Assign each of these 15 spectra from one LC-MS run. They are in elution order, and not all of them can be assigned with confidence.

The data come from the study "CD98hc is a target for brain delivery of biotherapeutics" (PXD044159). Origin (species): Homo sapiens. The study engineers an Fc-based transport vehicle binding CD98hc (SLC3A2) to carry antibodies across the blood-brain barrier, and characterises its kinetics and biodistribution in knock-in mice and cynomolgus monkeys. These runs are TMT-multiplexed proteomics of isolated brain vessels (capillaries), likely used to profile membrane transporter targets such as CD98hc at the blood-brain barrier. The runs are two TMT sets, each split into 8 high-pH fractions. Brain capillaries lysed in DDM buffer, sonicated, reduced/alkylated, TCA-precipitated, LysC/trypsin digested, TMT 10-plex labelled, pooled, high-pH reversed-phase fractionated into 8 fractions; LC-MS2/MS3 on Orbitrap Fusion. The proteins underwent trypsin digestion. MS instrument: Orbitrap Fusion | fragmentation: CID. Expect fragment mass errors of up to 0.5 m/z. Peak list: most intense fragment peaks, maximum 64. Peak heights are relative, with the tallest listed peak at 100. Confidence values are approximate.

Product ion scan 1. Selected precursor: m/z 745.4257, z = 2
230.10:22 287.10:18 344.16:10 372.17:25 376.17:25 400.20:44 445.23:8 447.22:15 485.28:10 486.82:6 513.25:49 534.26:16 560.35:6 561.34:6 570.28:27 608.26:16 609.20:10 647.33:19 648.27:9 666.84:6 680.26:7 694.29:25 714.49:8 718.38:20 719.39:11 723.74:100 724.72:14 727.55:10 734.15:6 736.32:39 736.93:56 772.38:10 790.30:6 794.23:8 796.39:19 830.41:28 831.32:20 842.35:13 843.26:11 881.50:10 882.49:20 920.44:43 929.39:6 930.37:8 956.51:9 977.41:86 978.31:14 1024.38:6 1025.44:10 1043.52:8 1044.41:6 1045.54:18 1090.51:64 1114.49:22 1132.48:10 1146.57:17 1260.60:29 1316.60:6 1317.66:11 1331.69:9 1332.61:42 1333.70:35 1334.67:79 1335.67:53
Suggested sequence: [TMT6plex]-GILGPEC[Carbamidomethyl]GTK[TMT6plex] (secure, 99%)
Taxon: Homo sapiens
Ion assignments: 376.17 is y1; 534.26 is y3; 694.29 is y4; 920.44 is y6; 977.41 is y7; 1090.51 is y8; 287.10 is b1; 400.20 is b2; 513.25 is b3; 570.28 is b4; 796.39 is b6; 956.51 is b7; 1114.49 is b9; 372.17 is a2; 485.28 is a3; 736.32 is parent-H2O(2+); 978.31 is y7 isotope

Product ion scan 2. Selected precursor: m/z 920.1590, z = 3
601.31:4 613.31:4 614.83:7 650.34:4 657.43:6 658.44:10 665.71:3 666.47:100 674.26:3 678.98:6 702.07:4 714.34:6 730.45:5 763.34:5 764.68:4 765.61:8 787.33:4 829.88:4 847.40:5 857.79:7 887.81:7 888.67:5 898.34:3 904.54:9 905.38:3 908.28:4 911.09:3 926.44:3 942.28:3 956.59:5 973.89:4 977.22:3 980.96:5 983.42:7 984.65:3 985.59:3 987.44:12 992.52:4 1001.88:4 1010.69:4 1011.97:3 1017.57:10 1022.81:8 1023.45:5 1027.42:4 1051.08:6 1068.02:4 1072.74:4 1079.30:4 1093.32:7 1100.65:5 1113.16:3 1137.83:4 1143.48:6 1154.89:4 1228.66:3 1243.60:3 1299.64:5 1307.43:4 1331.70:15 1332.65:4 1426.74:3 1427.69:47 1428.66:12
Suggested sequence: [TMT6plex]-GYP[Oxidation]GNIGPVGAAGAP[Oxidation]GP[Oxidation]HGPVGPAGK[TMT6plex] (outside chance, 25%); [TMT6plex]-GYP[Oxidation]GNIGPVGAAGAP[Oxidation]GPHGP[Oxidation]VGPAGK[TMT6plex] (outside chance, 10%)
The site of the modification is ambiguous.
Ion assignments for the leading candidate: 601.31 is y4; 658.44 is y5; 1331.70 is y12; 666.47 is y12(2+); 702.07 is y13(2+); 730.45 is y14(2+); 956.59 is y20(2+); 904.54 is b7; 1100.65 is b9; 1228.66 is b11; 1299.64 is b12; 1427.69 is b14; 1051.08 is b21(2+); 905.38 is b7 isotope; 1332.65 is y12 isotope; 1428.66 is b14 isotope

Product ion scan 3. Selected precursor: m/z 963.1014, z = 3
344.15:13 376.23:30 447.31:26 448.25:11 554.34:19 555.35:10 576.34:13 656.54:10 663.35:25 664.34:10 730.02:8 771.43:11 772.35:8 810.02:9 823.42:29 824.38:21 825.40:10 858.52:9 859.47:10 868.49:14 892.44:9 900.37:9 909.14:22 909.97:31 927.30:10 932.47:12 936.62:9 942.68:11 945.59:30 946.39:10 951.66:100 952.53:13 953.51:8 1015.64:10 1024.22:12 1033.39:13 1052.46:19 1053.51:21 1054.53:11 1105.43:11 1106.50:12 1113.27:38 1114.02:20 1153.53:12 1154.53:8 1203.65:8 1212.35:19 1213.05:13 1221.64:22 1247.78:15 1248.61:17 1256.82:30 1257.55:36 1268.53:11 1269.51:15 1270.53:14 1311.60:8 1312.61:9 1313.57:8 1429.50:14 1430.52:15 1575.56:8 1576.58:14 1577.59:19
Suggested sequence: [TMT6plex]-NPLGC[Carbamidomethyl]SSC[Carbamidomethyl]YC[Carbamidomethyl]FGTTTQ[Deamidated]C[Carbamidomethyl]SEAK[TMT6plex] (uncertain, 40%); [TMT6plex]-NPLGC[Carbamidomethyl]SSC[Carbamidomethyl]YC[Carbamidomethyl]FGTTTQC[Carbamidomethyl]SEAK[TMT6plex] as its M+1 isotope (outside chance, 25%); [TMT6plex]-N[Deamidated]PLGC[Carbamidomethyl]SSC[Carbamidomethyl]YC[Carbamidomethyl]FGTTTQC[Carbamidomethyl]SEAK[TMT6plex] (outside chance, 25%)
Taxon: Homo sapiens
Ion assignments for the leading candidate: 376.23 is y1; 447.31 is y2; 576.34 is y3; 663.35 is y4; 823.42 is y5; 1053.51 is y7; 1154.53 is y8; 1312.61 is y10; 1015.64 is y15(2+); 344.15 is b1; 554.34 is b3; 771.43 is b5; 945.59 is b7; 1105.43 is b8; 1268.53 is b9; 1575.56 is b11; 1033.39 is b16(2+); 1113.27 is b17(2+); 1256.82 is b20(2+); 858.52 is b6 or b13-H2O(2+); 664.34 is y4 isotope; 946.39 is b7 isotope; 1054.53 is y7 isotope; 1313.57 is y10 isotope

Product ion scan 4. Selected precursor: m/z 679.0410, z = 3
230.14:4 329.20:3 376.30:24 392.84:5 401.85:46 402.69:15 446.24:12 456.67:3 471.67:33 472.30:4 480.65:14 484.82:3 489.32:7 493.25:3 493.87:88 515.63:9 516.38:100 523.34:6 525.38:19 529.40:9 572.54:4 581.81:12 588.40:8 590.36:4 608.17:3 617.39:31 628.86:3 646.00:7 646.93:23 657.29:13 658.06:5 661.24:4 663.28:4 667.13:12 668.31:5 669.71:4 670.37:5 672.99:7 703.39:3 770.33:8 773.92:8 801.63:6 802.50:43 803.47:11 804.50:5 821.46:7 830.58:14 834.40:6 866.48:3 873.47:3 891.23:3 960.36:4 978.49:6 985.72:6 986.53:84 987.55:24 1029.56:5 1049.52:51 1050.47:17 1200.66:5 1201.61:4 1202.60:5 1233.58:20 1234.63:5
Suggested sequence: [TMT6plex]-ADLQFSSAP[Oxidation]APDTLK[TMT6plex] (favoured, 75%)
Ion assignments: 376.30 is y1; 489.32 is y2; 590.36 is y3; 802.50 is y5; 401.85 is y5(2+); 986.53 is y7; 493.87 is y7(2+); 657.29 is b4; 446.24 is b6(2+); 978.49 is b7; 1049.52 is b8; 525.38 is b8(2+); 581.81 is b9(2+); 1233.58 is b10; 617.39 is b10(2+); 773.92 is b13(2+); 830.58 is b14(2+); 472.30 is y2-NH3; 480.65 is b7-H2O(2+); 516.38 is b8-H2O(2+); 821.46 is b14-H2O(2+); 529.40 is y8(2+) or b3; 803.47 is y5 isotope; 987.55 is y7 isotope; 1050.47 is b8 isotope; 1234.63 is b10 isotope

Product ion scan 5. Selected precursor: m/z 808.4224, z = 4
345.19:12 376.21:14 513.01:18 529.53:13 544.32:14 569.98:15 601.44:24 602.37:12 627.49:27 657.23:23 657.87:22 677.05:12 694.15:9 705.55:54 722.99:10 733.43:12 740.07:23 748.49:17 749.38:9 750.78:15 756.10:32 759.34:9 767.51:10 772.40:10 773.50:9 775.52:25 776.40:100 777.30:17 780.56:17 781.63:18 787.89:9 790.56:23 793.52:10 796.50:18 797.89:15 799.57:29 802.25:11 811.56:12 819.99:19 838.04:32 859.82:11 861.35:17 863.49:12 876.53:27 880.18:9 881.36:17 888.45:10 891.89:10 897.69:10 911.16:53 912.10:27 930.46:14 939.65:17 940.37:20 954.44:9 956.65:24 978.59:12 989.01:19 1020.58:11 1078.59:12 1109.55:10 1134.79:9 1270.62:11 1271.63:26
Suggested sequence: [TMT6plex]-VTPNGYTLDQC[Carbamidomethyl]IQTGVDNPGHPFIK[TMT6plex] as its M+1 isotope (probable, 90%)
Taxon: Homo sapiens
Ion assignments: 376.21 is y1; 733.43 is y4; 513.01 is y7(2+); 569.98 is y8(2+); 627.49 is y9(2+); 677.05 is y10(2+); 705.55 is y11(2+); 756.10 is y12(2+); 819.99 is y13(2+); 876.53 is y14(2+); 956.65 is y15(2+); 1020.58 is y16(2+); 1134.79 is y18(2+); 861.35 is b6; 796.50 is b12(2+); 911.16 is b14(2+); 939.65 is b15(2+); 989.01 is b16(2+)

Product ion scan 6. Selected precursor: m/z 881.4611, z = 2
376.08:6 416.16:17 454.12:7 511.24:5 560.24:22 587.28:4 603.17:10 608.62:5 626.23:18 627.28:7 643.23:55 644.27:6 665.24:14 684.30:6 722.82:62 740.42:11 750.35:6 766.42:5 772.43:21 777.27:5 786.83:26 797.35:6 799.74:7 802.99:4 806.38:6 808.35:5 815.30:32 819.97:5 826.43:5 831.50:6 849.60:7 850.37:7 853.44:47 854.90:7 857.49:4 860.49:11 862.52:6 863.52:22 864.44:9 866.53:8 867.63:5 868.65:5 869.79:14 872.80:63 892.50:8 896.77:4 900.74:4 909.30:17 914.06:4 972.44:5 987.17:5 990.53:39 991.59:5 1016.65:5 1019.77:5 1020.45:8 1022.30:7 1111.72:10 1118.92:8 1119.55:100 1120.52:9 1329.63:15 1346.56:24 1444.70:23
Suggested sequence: [TMT6plex]-WPNLIHEPLDQGN (secure, 99%)
Taxon: Homo sapiens
Ion assignments: 643.23 is y6; 772.43 is y7; 909.30 is y8; 1346.56 is y12; 416.16 is b1; 627.28 is b3; 740.42 is b4; 853.44 is b5; 990.53 is b6; 1119.55 is b7; 560.24 is b7(2+); 1329.63 is b9; 1444.70 is b10; 722.82 is b10(2+); 786.83 is b11(2+); 815.30 is b12(2+); 626.23 is y6-NH3; 972.44 is b6-H2O; 872.80 is parent-H2O(2+); 644.27 is y6 isotope; 991.59 is b6 isotope; 1120.52 is b7 isotope

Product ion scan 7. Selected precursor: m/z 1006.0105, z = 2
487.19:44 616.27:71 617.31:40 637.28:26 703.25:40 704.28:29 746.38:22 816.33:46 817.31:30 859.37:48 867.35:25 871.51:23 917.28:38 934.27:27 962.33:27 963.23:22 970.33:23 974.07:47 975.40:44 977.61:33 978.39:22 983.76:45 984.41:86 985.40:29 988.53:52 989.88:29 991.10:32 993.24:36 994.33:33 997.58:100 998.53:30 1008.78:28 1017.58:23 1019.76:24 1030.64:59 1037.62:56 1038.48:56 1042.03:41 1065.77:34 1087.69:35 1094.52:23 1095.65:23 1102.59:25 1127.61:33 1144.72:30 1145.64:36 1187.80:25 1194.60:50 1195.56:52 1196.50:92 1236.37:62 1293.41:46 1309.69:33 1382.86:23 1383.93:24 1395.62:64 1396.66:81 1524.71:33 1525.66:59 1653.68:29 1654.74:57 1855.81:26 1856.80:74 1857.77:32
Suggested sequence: [TMT6plex]-QEESITVQTMMN[Deamidated]TLR (favoured, 65%); [TMT6plex]-QEESITVQ[Deamidated]TMMNTLR (outside chance, 10%)
The site of the modification is ambiguous.
Ion assignments for the leading candidate: 867.35 is y7; 1094.52 is y9; 1195.56 is y10; 1395.62 is y12; 1524.71 is y13; 1653.68 is y14; 487.19 is b2; 616.27 is b3; 703.25 is b4; 816.33 is b5; 917.28 is b6; 1144.72 is b8; 817.31 is b5 isotope

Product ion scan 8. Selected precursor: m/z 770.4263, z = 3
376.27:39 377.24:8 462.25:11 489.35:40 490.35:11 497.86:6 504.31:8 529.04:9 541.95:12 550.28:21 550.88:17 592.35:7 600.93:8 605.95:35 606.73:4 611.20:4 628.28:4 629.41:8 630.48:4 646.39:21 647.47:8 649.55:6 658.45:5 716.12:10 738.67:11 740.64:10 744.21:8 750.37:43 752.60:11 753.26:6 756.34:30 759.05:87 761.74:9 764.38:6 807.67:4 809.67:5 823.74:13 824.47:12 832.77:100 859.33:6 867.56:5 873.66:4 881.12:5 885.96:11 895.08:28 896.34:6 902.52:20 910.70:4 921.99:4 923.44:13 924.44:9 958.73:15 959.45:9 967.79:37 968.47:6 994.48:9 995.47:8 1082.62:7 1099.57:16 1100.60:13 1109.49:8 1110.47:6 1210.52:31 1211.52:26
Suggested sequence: [TMT6plex]-QSFTMVADTPENLR[Deamidated]LK[TMT6plex] (probable, 90%)
Taxon: Homo sapiens
Ion assignments: 376.27 is y1; 489.35 is y2; 646.39 is y3; 873.66 is y5; 1099.57 is y7; 550.28 is y7(2+); 600.93 is y8(2+); 658.45 is y9(2+); 859.33 is y13(2+); 824.47 is b5; 923.44 is b6; 994.48 is b7; 1109.49 is b8; 1210.52 is b9; 605.95 is b9(2+); 832.77 is b13(2+); 967.79 is b15(2+); 629.41 is y3-NH3; 1082.62 is y7-NH3; 764.38 is parent-H2O(3+); 377.24 is y1 isotope; 490.35 is y2 isotope; 630.48 is y3-NH3 isotope; 647.47 is y3 isotope; 924.44 is b6 isotope; 1100.60 is y7 isotope; 1110.47 is b8 isotope; 1211.52 is b9 isotope

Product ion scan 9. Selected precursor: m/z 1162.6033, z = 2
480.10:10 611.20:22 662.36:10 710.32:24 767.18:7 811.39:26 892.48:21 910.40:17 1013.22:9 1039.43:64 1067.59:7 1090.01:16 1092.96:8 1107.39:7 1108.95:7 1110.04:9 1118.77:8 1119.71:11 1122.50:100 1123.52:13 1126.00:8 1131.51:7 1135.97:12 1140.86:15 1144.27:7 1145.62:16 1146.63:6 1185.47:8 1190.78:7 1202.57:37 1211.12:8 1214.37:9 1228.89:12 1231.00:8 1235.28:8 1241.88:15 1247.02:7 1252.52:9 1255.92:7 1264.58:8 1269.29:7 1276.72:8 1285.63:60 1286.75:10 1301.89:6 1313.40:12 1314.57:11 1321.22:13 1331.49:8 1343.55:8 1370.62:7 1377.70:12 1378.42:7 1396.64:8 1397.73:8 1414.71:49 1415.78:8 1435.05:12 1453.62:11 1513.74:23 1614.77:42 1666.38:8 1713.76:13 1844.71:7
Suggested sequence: [TMT6plex]-SYMVTVEYPFSEAQSK[TMT6plex] (secure, 99%)
Taxon: Homo sapiens
Ion assignments: 662.36 is y4; 1122.50 is y8; 1285.63 is y9; 1414.71 is y10; 1513.74 is y11; 1614.77 is y12; 1713.76 is y13; 480.10 is b2; 611.20 is b3; 710.32 is b4; 811.39 is b5; 910.40 is b6; 1039.43 is b7; 1202.57 is b8; 1396.64 is y10-H2O; 892.48 is b6-H2O; 1123.52 is y8 isotope; 1286.75 is y9 isotope; 1397.73 is y10-H2O isotope; 1415.78 is y10 isotope

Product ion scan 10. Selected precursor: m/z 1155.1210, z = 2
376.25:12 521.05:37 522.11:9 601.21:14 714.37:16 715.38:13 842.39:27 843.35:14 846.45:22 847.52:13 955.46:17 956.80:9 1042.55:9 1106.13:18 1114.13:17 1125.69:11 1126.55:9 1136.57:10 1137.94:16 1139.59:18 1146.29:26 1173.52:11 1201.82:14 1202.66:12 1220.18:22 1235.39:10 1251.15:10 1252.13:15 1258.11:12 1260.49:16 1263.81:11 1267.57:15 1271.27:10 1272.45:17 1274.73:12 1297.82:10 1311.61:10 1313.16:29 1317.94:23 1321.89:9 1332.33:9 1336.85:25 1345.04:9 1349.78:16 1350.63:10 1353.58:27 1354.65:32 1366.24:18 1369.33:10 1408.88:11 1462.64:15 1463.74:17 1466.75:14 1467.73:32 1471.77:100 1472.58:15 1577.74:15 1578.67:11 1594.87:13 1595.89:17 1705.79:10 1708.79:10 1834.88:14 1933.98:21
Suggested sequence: [TMT6plex]-ENQLQLSC[Carbamidomethyl]FIN[Deamidated]QEVK[TMT6plex] (favoured, 75%); [TMT6plex]-ENQLQLSC[Carbamidomethyl]FINQ[Deamidated]EVK[TMT6plex] (outside chance, 5%)
The site of the modification is ambiguous.
Ion assignments for the leading candidate: 376.25 is y1; 1267.57 is y8; 1354.65 is y9; 1467.73 is y10; 1595.89 is y11; 1708.79 is y12; 601.21 is b3; 714.37 is b4; 842.39 is b5; 955.46 is b6; 1042.55 is b7; 1349.78 is b9; 1462.64 is b10; 1577.74 is b11; 1705.79 is b12; 1834.88 is b13; 1933.98 is b14 or y14-NH3; 1146.29 is parent-H2O(2+); 843.35 is b5 isotope; 1350.63 is b9 isotope; 1463.74 is b10 isotope; 1578.67 is b11 isotope

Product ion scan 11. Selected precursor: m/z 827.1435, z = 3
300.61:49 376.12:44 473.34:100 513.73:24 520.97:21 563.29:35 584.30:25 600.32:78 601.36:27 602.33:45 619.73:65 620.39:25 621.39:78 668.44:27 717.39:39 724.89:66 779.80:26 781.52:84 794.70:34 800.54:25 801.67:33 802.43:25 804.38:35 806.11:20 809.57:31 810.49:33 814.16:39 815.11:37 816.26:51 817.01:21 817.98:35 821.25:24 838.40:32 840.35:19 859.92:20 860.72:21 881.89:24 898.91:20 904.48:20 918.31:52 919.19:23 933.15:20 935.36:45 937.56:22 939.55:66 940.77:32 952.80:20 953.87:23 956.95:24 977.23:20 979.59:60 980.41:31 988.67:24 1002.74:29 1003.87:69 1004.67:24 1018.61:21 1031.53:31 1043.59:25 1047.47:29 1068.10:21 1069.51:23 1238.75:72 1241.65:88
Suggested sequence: [TMT6plex]-RVN[Deamidated]SLPEVLPILNSDEPK[TMT6plex] (favoured, 80%); [TMT6plex]-R[Deamidated]VNSLPEVLPILNSDEPK[TMT6plex] (outside chance, 5%)
The site of the modification is ambiguous.
Taxon: Homo sapiens
Ion assignments for the leading candidate: 376.12 is y1; 473.34 is y2; 602.33 is y3; 717.39 is y4; 804.38 is y5; 918.31 is y6; 1031.53 is y7; 1241.65 is y9; 621.39 is y9(2+); 840.35 is y13(2+); 1047.47 is y17(2+); 600.32 is b3; 300.61 is b3(2+); 800.54 is b5; 513.73 is b7(2+); 563.29 is b8(2+); 1238.75 is b9; 619.73 is b9(2+); 668.44 is b10(2+); 724.89 is b11(2+); 781.52 is b12(2+); 838.40 is b13(2+); 881.89 is b14(2+); 939.55 is b15(2+); 1003.87 is b16(2+); 584.30 is y3-H2O; 1043.59 is b17-H2O(2+); 821.25 is parent-H2O(3+); 601.36 is b3 isotope; 919.19 is y6 isotope

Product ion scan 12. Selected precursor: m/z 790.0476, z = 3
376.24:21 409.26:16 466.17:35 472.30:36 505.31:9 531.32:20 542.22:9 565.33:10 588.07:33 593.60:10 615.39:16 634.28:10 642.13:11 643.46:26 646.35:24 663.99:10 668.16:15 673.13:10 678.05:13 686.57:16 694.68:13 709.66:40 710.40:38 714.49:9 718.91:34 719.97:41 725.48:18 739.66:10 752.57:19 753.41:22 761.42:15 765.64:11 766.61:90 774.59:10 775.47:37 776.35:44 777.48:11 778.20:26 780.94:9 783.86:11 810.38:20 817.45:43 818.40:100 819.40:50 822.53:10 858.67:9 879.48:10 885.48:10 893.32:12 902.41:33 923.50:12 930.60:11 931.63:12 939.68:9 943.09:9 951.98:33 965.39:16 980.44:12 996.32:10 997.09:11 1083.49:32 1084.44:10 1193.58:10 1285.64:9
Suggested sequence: [TMT6plex]-EIPGVC[Carbamidomethyl]EN[Deamidated]GVC[Carbamidomethyl]INMVGSFR (probable, 95%)
Taxon: Homo sapiens
Ion assignments: 409.26 is y3; 466.17 is y4; 565.33 is y5; 810.38 is y7; 923.50 is y8; 1083.49 is y9; 542.22 is y9(2+); 678.05 is y12(2+); 822.53 is y14(2+); 472.30 is b2; 725.48 is b5; 885.48 is b6; 1285.64 is b10; 643.46 is b10(2+); 902.41 is b14(2+); 951.98 is b15(2+); 980.44 is b16(2+); 634.28 is b10-H2O(2+); 714.49 is b11-H2O(2+); 943.09 is b15-H2O(2+); 1084.44 is y9 isotope

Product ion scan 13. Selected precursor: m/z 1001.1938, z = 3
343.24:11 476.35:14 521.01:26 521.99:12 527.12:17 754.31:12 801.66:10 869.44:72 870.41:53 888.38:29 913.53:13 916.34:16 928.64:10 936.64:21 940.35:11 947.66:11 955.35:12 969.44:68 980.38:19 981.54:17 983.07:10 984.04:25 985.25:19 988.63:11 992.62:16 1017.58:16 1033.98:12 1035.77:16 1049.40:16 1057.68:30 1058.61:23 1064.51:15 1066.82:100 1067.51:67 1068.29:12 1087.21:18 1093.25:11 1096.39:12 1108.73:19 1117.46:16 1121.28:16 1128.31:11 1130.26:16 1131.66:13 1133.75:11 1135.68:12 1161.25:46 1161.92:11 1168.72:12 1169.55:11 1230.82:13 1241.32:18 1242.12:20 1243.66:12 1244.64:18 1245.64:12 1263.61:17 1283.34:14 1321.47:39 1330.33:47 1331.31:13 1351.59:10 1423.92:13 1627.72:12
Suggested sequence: [TMT6plex]-LPGAWDPAAHQGGN[Deamidated]GVLLEGELIDVSR (uncertain, 60%); [TMT6plex]-LPGAWDPAAHQ[Deamidated]GGNGVLLEGELIDVSR (uncertain, 40%)
The site of the modification is ambiguous.
Taxon: Homo sapiens
Ion assignments for the leading candidate: 476.35 is y4; 888.38 is y8; 1017.58 is y9; 1243.66 is y11; 947.66 is y18(2+); 983.07 is y19(2+); 1066.82 is y21(2+); 1330.33 is y26(2+); 343.24 is b1; 754.31 is b5; 869.44 is b6; 1108.73 is b9; 936.64 is b17(2+); 1057.68 is b19(2+); 1263.61 is b23(2+); 1321.47 is b24(2+); 984.04 is b18-H2O(2+)

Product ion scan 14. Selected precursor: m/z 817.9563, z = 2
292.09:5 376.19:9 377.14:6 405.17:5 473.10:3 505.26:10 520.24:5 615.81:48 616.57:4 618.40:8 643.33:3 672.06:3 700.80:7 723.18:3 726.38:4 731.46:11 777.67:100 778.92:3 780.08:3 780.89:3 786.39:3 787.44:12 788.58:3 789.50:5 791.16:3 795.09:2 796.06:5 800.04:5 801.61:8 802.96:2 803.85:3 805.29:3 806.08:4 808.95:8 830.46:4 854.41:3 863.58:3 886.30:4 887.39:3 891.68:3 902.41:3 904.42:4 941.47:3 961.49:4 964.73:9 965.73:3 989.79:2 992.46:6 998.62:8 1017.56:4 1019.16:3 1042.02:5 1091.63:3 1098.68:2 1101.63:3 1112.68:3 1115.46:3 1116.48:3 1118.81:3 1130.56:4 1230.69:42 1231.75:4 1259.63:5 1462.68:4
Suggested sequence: SFGLPGDMVLLEK[TMT6plex] (secure, 99%)
Taxon: Homo sapiens
Ion assignments: 376.19 is y1; 505.26 is y2; 618.40 is y3; 731.46 is y4; 830.46 is y5; 961.49 is y6; 1230.69 is y9; 615.81 is y9(2+); 292.09 is b3; 405.17 is b4; 805.29 is b8; 904.42 is b9; 1017.56 is b10; 1130.56 is b11; 1259.63 is b12; 787.44 is b8-H2O; 886.30 is b9-H2O; 808.95 is parent-H2O(2+); 788.58 is b8-H2O isotope; 887.39 is b9-H2O isotope; 1231.75 is y9 isotope

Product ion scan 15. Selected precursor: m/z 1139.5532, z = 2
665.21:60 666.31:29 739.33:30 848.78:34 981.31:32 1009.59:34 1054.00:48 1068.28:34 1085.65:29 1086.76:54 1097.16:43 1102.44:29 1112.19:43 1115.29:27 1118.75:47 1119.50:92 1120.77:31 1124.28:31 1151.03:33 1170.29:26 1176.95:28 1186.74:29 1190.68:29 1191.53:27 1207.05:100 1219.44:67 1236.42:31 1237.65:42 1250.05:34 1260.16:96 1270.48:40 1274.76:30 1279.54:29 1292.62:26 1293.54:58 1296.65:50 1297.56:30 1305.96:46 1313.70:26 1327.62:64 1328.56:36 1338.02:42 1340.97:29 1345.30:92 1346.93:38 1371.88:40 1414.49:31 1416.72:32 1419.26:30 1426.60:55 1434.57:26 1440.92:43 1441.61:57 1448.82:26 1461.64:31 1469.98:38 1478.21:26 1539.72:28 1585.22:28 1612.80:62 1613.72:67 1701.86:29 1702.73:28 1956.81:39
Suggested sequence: [TMT6plex]-MSQYLESMQ[Deamidated]IGDTIEFR (probable, 90%)
Taxon: Homo sapiens
Ion assignments: 665.21 is y5; 1297.56 is y11; 1426.60 is y12; 1539.72 is y13; 1702.73 is y14; 739.33 is b4; 981.31 is b6; 1441.61 is b10; 1613.72 is b12; 1956.81 is b15; 1279.54 is y11-H2O; 666.31 is y5 isotope